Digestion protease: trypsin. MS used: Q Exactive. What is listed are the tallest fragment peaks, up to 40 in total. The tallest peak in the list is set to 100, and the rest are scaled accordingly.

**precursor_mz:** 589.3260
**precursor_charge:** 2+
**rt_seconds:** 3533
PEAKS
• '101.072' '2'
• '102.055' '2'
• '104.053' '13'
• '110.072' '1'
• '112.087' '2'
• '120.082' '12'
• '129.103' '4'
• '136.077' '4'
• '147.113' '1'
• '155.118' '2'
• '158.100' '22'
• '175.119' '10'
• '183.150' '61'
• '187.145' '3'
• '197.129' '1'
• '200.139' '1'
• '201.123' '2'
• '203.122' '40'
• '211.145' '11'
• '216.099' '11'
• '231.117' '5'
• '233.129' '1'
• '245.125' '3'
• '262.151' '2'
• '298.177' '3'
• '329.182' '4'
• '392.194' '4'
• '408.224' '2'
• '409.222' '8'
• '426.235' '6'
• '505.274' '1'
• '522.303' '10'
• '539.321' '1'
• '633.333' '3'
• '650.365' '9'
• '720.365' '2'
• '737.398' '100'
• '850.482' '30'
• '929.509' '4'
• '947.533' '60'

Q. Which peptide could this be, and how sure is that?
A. MVPISQIFSR 99%

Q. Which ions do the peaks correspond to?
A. 101.072: immonium Q | 104.053: immonium M | 112.087: immonium R-NH3 | 120.082: immonium F | 175.119: y(1) | 183.150: int(PI-CO) | 197.129: int(VP) | 201.123: int(IS) | 203.122: a(2) | 211.145: int(PI) | 216.099: int(SQ) | 231.117: b(2) | 245.125: y(2)-NH3 | 262.151: y(2) | 298.177: int(PIS) | 329.182: int(ISQ) | 392.194: y(3)-NH3 | 409.222: y(3) | 426.235: int(PISQ) | 505.274: y(4)-NH3 | 522.303: y(4) | 539.321: int(PISQI) | 633.333: y(5)-NH3 | 650.365: y(5) | 720.365: y(6)-NH3 | 737.398: y(6) | 850.482: y(7) | 947.533: y(8)

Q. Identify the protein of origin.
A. Chemotaxis protein CheA (cheA, A0A0B7GWL2, Treponema phagedenis), residues 454 to 463; the same sequence is also encoded elsewhere (other genes: 2).